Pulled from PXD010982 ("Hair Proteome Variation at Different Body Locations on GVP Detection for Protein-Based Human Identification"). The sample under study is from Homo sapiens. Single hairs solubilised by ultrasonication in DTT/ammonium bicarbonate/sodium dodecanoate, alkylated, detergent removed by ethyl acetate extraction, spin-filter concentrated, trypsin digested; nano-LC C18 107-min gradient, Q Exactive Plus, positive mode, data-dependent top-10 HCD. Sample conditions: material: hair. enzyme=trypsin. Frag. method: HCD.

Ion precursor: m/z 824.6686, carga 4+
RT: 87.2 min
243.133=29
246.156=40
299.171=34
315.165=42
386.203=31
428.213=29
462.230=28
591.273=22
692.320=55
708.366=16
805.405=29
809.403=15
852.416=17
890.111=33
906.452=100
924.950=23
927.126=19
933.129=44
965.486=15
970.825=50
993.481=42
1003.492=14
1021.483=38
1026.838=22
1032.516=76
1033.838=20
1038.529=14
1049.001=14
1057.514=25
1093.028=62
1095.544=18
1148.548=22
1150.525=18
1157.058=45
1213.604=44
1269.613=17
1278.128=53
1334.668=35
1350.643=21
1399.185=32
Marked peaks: 246.156 [y2 +AR], 462.230 [y4 +SE], 591.273 [y5 +E], 692.320 [y6 +T], 805.405 [y7 +L], 906.452 [y8 +T], 1021.483 [y9 +N(+0.98)], 1150.525 [y10 +E], 1350.643 [y12 +SL], 924.950 [y16++], 993.481 [y17++ +H], 1057.514 [y18++ +Q], 1093.028 [y19++ +A], 1157.058 [y20++ +Q], 1213.604 [y21++ +L], 809.403 [y21+++], 1278.128 [y22++ +E], 852.416 [y22+++], 1334.668 [y23++ +I], 890.111 [y23+++], 1399.185 [y24++ +E], 933.129 [y24+++], 970.825 [y25+++ +L], 1032.516 [y27+++ +NA], 315.165 [b3 +TVN], 386.203 [b4 +A], 1049.001 [y18-NH3++], 1148.548 [y20-NH3++], 1269.613 [y22-NH3++], 243.133 [internal-LE], 299.171 [internal-NAL], 428.213 [internal-NALE]
Proposed peptide: TVNALEIELQAQHNLRDSLEN(+0.98)TLTESEAR [0.99]
Molecular formula: C137H227N41O53
Theoretical neutral mass: 3294.6328 Da
Intensity explained: 89%
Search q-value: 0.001
Precursor neutral mass: 3294.645 Da